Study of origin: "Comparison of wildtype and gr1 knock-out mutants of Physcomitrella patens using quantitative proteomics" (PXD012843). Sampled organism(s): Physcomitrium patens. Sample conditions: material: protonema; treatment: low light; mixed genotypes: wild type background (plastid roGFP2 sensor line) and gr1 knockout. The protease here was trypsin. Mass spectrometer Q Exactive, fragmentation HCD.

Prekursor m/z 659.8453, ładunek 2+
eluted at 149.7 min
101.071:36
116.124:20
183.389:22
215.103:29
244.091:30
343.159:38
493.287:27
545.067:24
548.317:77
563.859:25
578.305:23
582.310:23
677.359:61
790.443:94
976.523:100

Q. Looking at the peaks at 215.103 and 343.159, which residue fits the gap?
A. The step is 128.056; glutamine (Q) has residue mass 128.059 and matches it.

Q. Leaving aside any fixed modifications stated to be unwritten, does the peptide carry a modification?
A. No, none to report.

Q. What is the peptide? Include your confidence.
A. VDQWLEPYLR (99%)

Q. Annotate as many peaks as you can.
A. 548.317 [y4] | 677.359 [y5 +E] | 790.443 [y6 +L] | 976.523 [y7 +W] | 215.103 [b2 +VD] | 343.159 [b3 +Q] | 244.091 [internal-DQ] | 101.071 [immonium Q]

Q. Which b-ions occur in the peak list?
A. b2 and b3.